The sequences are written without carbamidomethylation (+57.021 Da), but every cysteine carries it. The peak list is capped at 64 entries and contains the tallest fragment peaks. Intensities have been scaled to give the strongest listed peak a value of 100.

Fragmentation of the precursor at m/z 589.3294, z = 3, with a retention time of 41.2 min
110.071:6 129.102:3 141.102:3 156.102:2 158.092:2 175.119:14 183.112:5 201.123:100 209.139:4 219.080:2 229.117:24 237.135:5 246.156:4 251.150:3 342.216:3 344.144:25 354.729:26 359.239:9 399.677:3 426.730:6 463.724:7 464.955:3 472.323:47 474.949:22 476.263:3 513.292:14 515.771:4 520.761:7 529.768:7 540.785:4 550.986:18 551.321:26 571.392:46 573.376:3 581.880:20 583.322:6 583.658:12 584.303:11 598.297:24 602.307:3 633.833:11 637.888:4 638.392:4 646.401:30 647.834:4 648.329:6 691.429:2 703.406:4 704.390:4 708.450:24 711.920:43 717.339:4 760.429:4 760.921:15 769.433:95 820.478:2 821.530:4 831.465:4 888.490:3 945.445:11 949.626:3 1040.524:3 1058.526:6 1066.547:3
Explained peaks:
m/z 175.12: y1+ +R
m/z 246.16: y2+ +A
m/z 359.24: y3+ +L
m/z 472.32: y4+ +I
m/z 571.39: y5+ +V
m/z 708.45: y6+ +H
m/z 354.73: y6++
m/z 821.53: y7+ +I
m/z 949.63: y8+ +K
m/z 581.88: y10++ +GR
m/z 646.40: y11++ +E
m/z 711.92: y12++ +M
m/z 474.95: y12+++
m/z 769.43: y13++ +D
m/z 513.29: y13+++
m/z 550.99: y14+++ +L
m/z 229.12: b2+ +DL
m/z 344.14: b3+ +D
m/z 945.45: b8+
m/z 1058.53: b9+ +I
m/z 529.77: b9++
m/z 598.30: b10++ +H
m/z 647.83: b11++ +V
m/z 760.92: b13++ +IL
m/z 158.09: y1-NH3+
m/z 342.22: y3-NH3+
m/z 691.43: y6-NH3+
m/z 637.89: y11-NH3++
m/z 703.41: y12-NH3++
m/z 760.43: y13-H2O++
m/z 1040.52: b9-H2O+
m/z 520.76: b9-H2O++
m/z 201.12: a2+
m/z 583.32: p-H2O+++
m/z 583.66: p-NH3+++
m/z 209.14: int(HV-CO)
m/z 237.14: int(HV)
m/z 251.15: int(IH)
m/z 110.07: Imm-H
m/z 551.32: y14+++ iso1
m/z 638.39: y11-NH3++ iso1
Leading candidate: DLDMEGRKIHVILAR [high, 99%]
Modifications: none | Elemental formula: C76H132N24O22S | Intensity explained: 88% | Observed mass: 1764.966 Da | Order not fixed by the main ion series: G6-R7

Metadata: The analysed material came from Homo sapiens. The proteins were cleaved with trypsin. Tandem mass spectra were obtained by HCD.